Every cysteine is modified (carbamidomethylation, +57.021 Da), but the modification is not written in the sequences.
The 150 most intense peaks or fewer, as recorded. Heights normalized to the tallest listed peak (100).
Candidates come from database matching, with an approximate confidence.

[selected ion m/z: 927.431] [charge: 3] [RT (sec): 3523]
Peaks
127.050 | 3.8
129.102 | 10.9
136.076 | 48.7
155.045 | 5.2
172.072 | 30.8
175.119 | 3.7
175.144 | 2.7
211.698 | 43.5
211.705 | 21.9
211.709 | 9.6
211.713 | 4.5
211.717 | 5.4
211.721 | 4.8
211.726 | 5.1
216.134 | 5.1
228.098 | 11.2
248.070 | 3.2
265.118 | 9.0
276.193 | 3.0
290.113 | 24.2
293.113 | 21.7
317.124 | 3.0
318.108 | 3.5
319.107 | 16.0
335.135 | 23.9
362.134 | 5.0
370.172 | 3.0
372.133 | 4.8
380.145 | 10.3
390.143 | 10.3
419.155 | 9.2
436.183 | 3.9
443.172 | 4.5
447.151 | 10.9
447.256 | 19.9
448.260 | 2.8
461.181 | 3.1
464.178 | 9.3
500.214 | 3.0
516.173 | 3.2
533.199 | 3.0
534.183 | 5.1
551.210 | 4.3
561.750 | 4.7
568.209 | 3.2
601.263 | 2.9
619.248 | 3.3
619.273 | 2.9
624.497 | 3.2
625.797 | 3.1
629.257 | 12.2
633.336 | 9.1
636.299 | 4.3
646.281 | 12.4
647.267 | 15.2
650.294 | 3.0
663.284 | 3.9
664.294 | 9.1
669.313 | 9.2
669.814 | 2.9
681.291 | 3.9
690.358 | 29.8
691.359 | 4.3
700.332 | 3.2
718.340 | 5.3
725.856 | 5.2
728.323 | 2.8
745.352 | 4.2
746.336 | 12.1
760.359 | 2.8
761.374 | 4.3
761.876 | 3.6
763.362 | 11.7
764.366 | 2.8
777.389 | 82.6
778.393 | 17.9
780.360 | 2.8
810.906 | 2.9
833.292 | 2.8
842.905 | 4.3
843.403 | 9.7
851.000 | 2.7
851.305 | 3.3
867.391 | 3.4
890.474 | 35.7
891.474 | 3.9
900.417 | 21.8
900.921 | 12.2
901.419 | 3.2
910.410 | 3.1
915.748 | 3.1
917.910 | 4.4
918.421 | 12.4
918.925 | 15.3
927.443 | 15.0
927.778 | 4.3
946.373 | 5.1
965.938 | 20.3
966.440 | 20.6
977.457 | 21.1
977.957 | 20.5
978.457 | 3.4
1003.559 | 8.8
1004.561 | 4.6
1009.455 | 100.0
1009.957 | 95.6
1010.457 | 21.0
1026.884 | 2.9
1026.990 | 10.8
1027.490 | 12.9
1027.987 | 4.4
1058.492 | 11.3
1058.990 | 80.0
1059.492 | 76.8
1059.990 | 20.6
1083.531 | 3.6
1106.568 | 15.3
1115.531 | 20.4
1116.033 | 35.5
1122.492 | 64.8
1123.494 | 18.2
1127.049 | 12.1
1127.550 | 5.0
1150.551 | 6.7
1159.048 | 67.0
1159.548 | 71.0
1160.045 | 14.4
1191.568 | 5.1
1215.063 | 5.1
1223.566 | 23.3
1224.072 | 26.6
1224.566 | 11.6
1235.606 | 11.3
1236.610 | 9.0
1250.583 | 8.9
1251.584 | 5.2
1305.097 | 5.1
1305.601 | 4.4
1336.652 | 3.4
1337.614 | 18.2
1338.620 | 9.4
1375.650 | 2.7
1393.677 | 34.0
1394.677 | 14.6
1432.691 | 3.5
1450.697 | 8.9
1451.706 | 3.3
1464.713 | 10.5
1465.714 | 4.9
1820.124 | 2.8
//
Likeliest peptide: GNYESLVSMDYAISKPDLM[Oxidation]SQMER (prob. 50%); alternatively GNYESLVSMDYAISKPDLMSQM[Oxidation]ER (prob. 45%)
Organism: Homo sapiens
Neutral mass: 2779.271 Da
Peak assignments (best match): 136.076 imm(Y) | 155.045 b2-NH3 | 172.072 b2 | 175.119 y1 | 216.134 int. SK | 265.118 int. YE-CO | 293.113 int. YE | 317.124 b3-H2O | 318.108 b3-NH3 | 335.135 b3 | 362.134 int. YES-H2O | 380.145 int. YES | 436.183 a4 | 447.151 b4-NH3 | 464.178 b4 | 533.199 b5-H2O | 534.183 b5-NH3 | 551.210 b5 | 561.750 y9^2 | 625.797 y10^2 | 636.299 a6 | 646.281 b6-H2O | 647.267 b6-NH3 | 650.294 y5 | 664.294 b6 | 669.313 y11^2 | 669.814 y11^2+i | 725.856 y12^2 | 745.352 b7-H2O | 746.336 b7-NH3 | 761.374 y13^2 | 761.876 y13^2+i | 763.362 b7 | 764.366 b7+i | 810.906 y14-CH4SO^2 | 842.905 y14^2 | 900.417 y15^2 | 900.921 y15^2+i | 901.419 y15^2+2i | 910.410 y7 | 965.938 y16^2 | 966.440 y16^2+i | 977.457 y17-CH4SO^2 | 977.957 y17-CH4SO^2+i | 978.457 y17-CH4SO^2+2i | 1009.455 y17^2 | 1009.957 y17^2+i | 1010.457 y17^2+2i | 1026.990 y18-CH4SO^2 | 1027.490 y18-CH4SO^2+i | 1027.987 y18-CH4SO^2+2i | 1058.492 y9-CH4SO | 1058.990 y18^2 | 1059.492 y18^2+i | 1059.990 y18^2+2i | 1083.531 y19-CH4SO^2 | 1115.531 y19^2 | 1116.033 y19^2+i | 1122.492 y9 | 1123.494 y9+i | 1127.049 y20-CH4SO^2 | 1127.550 y20-CH4SO^2+i | 1159.048 y20^2 | 1159.548 y20^2+i | 1160.045 y20^2+2i | 1191.568 y21-CH4SO^2 | 1215.063 y21-NH3^2 | 1223.566 y21^2 | 1224.072 y21^2+i | 1224.566 y21^2+2i | 1250.583 y10 | 1251.584 y10+i | 1305.097 y22^2 | 1305.601 y22^2+i | 1337.614 y11 | 1338.620 y11+i | 1432.691 y12-H2O | 1450.697 y12 | 1451.706 y12+i

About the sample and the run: Sample origin: Homo sapiens. Experimental condition: strain: U2OS; material: cells; extract: SUMO-modified peptides enriched; method: Q Exactive HF, fractionated; fraction: fraction 4. Enzyme used for proteolysis: trypsin. Fragmentation used: HCD.